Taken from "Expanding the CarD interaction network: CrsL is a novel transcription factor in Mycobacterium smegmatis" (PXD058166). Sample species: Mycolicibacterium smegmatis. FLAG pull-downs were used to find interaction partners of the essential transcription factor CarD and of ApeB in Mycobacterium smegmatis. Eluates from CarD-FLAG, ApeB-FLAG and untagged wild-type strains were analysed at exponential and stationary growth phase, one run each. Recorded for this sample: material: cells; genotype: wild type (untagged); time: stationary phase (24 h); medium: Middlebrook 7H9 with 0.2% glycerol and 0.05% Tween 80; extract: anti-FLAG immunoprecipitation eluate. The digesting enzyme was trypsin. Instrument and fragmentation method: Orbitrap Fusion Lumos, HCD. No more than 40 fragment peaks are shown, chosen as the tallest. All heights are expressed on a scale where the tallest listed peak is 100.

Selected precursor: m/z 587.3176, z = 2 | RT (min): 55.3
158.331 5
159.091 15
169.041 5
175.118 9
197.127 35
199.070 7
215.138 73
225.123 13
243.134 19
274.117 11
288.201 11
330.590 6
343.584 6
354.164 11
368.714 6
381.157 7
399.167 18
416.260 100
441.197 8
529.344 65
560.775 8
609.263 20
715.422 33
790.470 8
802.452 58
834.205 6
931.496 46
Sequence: EIESWLGALR
Estimated probability: 99%
Modified residues: none
Cleavages seen: 7 of 9
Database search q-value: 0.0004
Protein's organism: Mycolicibacterium smegmatis
Residues whose order the peaks leave open: E1-I2, G7-A8
Ions assigned:
mz,ion
175.118,y1
288.201,y2
416.260,y4
529.344,y5
715.422,y6
802.452,y7
931.496,y8
243.134,b2
225.123,b2-H2O
354.164,b3-H2O
441.197,b4-H2O
215.138,a2
274.117,int(SW)
159.091,imm(W)